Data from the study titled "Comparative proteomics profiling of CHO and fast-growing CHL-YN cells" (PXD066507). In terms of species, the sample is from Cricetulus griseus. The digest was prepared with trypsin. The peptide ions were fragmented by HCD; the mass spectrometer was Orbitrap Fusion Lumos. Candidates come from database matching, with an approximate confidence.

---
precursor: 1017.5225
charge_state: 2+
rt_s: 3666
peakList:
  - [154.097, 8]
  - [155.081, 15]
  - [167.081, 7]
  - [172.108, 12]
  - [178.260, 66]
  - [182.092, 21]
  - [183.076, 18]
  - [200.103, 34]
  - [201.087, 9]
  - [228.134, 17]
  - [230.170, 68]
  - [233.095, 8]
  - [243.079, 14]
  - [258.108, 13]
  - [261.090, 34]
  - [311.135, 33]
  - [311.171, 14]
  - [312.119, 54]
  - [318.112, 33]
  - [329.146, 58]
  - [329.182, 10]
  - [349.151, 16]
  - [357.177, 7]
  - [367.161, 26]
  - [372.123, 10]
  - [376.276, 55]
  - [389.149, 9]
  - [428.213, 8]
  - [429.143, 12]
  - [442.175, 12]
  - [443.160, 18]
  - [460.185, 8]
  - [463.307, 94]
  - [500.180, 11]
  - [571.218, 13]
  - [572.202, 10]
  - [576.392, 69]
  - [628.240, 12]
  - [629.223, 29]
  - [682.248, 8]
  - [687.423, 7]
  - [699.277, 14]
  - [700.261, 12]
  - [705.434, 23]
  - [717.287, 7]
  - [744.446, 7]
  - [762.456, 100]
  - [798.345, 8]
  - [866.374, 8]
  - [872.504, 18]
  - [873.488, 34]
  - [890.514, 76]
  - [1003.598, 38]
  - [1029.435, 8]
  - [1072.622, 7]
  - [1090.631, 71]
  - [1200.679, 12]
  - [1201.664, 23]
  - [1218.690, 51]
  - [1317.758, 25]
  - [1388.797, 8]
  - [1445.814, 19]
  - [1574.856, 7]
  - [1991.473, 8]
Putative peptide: QAEMEGAVQSIQGELSK[TMT6plex]
Match confidence: secure
Formula: C82[13C]4H145N22[15N]O31S
Calculated mass: 2033.0302 Da
Bond coverage: 15 of 16
Protein: Caveolae associated 1 (Cavin1, G3HLX0)
Location: 81-97
Order taken from the database: Q1-A2
Assignments: y(5)+ (762.46), y(2)+ (463.31), y(6)+ (890.51), y(8)+ (1090.63), y(3)+ (576.39), whole tag (230.17), b(3)+ (329.15), y(1)+ (376.28), b(3)-NH3+ (312.12), y(9)+ (1218.69), y(7)+ (1003.60), int EM (261.09), b(2)+ (200.10), y(6)-NH3+ (873.49), int MEG (318.11), b(3)-H2O+ (311.14), b(6)-NH3+ (629.22), y(10)+ (1317.76), y(4)+ (705.43), y(9)-NH3+ (1201.66), b(2)-H2O+ (182.09), y(12)+ (1445.81), b(4)-NH3+ (443.16), b(2)-NH3+ (183.08), y(6)-H2O+ (872.50), int VQ (228.13), b(7)-H2O+ (699.28), int EM-H2O (243.08), int QSI-H2O (311.17), int EGA (258.11), b(5)-H2O+ (571.22), a(2)+ (172.11), y(9)-H2O+ (1200.68), b(7)-NH3+ (700.26), b(6)-H2O+ (628.24), b(4)-H2O+ (442.18), int QSI (329.18), b(5)-NH3+ (572.20), int MEGA (389.15), int AE (201.09), y(11)+ (1388.80), b(8)-H2O+ (798.35), int EM-CO (233.10), b(4)+ (460.19), int IQGE (428.21), b(7)+ (717.29), y(4)-H2O+ (687.42), int EGAV (357.18), y(8)-H2O+ (1072.62), y(13)+ (1574.86), y(5)-H2O+ (744.45)